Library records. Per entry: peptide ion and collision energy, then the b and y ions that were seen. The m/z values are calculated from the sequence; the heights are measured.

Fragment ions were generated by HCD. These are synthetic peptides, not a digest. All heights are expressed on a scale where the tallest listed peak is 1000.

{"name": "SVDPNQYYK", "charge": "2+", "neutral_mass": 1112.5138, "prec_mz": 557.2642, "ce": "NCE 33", "peak_list": [[812.394,1000,"y6"],[927.421,478,"y7"],[187.108,459,"b2"],[406.701,203,"y6(2+)"],[715.341,175,"y5"],[302.135,154,"b3"],[473.239,147,"y3"],[147.113,134,"y1"],[310.176,115,"y2"],[601.298,93,"y4"],[464.214,32,"y7(2+)"]]}

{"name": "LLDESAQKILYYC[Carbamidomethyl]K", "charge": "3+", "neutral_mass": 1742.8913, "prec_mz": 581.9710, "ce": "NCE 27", "peak_list": [[759.369,1000,"y12(2+)"],[815.911,329,"y13(2+)"],[227.175,118,"b2"],[701.855,116,"y11(2+)"],[637.334,108,"y10(2+)"],[633.270,93,"y4"],[746.354,90,"y5"],[307.143,69,"y2"],[470.207,59,"y3"],[859.438,45,"y6"],[885.468,41,"b8"],[987.533,28,"y7"],[593.818,25,"y9(2+)"],[342.202,24,"b3"],[147.113,21,"y1"],[998.552,18,"b9"],[1115.592,14,"y8"],[443.237,13,"b8(2+)"],[757.373,12,"b7"],[494.270,8,"y7(2+)"],[558.299,7,"y8(2+)"],[1186.629,6,"y9"],[629.314,6,"b6"],[1273.661,5,"y10"],[499.779,5,"b9(2+)"],[317.139,3,"y4(2+)"],[1111.636,3,"b10"],[373.681,2,"y5(2+)"],[430.223,2,"y6(2+)"],[556.322,1,"b10(2+)"]]}

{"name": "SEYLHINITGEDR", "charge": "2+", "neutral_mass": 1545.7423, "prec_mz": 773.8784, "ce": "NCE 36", "peak_list": [[917.469,1000,"y8"],[804.385,969,"y7"],[1054.528,755,"y9"],[217.082,623,"b2"],[380.145,484,"b3"],[175.119,479,"y1"],[630.288,328,"b5"],[527.767,325,"y9(2+)"],[290.146,223,"y2"],[690.342,208,"y6"],[577.258,203,"y5"],[1167.612,152,"y10"],[743.372,113,"b6"],[476.210,113,"y4"],[857.415,76,"b7"],[1330.675,61,"y11"],[493.229,55,"b4"],[970.499,32,"b8"],[665.841,26,"y11(2+)"],[419.188,22,"y3"]]}

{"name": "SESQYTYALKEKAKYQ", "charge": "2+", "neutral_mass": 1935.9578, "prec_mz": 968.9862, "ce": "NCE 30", "peak_list": [[895.952,1000,"b15(2+)"],[1342.737,929,"y11"],[310.140,917,"y2"],[217.082,875,"b2"],[860.949,871,"y14(2+)"],[814.420,868,"b14(2+)"],[1078.625,806,"y9"],[894.504,778,"y7"],[438.235,659,"y3"],[1241.689,609,"y10"],[1007.588,527,"y8"],[766.409,500,"y6"],[432.173,447,"b4"],[509.272,437,"y4"],[637.367,430,"y5"],[753.404,419,"y12(2+)"],[595.236,414,"b5"],[147.076,380,"y1"],[1505.800,355,"y12"],[304.114,220,"b3"],[750.372,211,"b13(2+)"],[696.284,207,"b6"],[1300.606,203,"b11"],[1499.738,200,"b13"],[930.384,192,"b8"],[817.433,190,"y13(2+)"],[1627.833,188,"b14"],[1428.701,186,"b12"],[671.872,169,"y11(2+)"],[1043.468,114,"b9"],[859.347,94,"b7"],[621.348,67,"y10(2+)"]]}

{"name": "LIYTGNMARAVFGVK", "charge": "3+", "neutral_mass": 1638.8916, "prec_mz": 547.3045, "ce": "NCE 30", "peak_list": [[707.369,1000,"y13(2+)"],[625.837,221,"y12(2+)"],[147.113,168,"y1"],[227.175,137,"b2"],[575.313,126,"y11(2+)"],[763.911,89,"y14(2+)"],[303.203,55,"y3"],[450.271,42,"y4"],[1149.620,27,"y11"],[246.181,25,"y2"],[847.515,10,"y8"],[546.803,9,"y10(2+)"],[390.239,8,"b3"],[1092.598,7,"y10"]]}

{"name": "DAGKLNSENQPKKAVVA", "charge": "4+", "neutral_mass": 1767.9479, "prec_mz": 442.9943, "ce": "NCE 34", "peak_list": [[189.123,1000,"y2"],[528.302,899,"y15(3+)"],[187.071,878,"b2"],[699.391,523,"y13(2+)"],[642.849,477,"y12(2+)"],[477.790,454,"y9(2+)"],[585.828,423,"y11(2+)"],[712.472,365,"y7"],[542.311,283,"y10(2+)"],[509.295,210,"y14(3+)"],[485.272,193,"b5"],[551.981,174,"y16(3+)"],[372.188,130,"b4"],[356.739,108,"y7(2+)"],[244.093,80,"b3"],[527.618,71,"b15(3+)"],[487.324,69,"y5"]]}

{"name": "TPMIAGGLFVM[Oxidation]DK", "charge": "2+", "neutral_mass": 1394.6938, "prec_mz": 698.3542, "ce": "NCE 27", "peak_list": [[953.476,1000,"y9"],[882.439,616,"y8"],[1066.560,342,"y10"],[330.148,309,"b3"],[443.232,300,"b4"],[647.830,295,"y12(2+)"],[514.269,202,"b5"],[1197.601,156,"y11"],[199.108,149,"b2"],[825.417,124,"y7"],[655.312,104,"y5"],[409.175,93,"y3"],[508.244,61,"y4"],[599.304,51,"y11(2+)"],[262.140,39,"y2"],[1134.569,37,"b11"],[571.291,33,"b6"],[987.533,30,"b10"],[741.396,30,"b8"],[147.113,30,"y1"],[768.396,28,"y6"],[533.784,12,"y10(2+)"],[1249.596,11,"b12"]]}

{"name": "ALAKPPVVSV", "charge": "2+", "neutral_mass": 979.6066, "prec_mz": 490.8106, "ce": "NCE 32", "peak_list": [[205.118,1000,"y2"],[677.434,577,"b7"],[597.361,419,"y6"],[776.503,409,"b8"],[118.086,247,"y1"],[796.493,235,"y8"],[185.128,215,"b2"],[289.687,169,"b6(2+)"],[863.535,75,"b9"],[481.313,74,"b5"],[384.261,63,"b4"],[725.456,50,"y7"],[256.166,46,"b3"],[304.187,44,"y3"],[578.366,22,"b6"],[339.221,16,"b7(2+)"],[500.308,16,"y5"],[432.271,8,"b9(2+)"],[241.160,7,"b5(2+)"],[909.577,6,"y9"]]}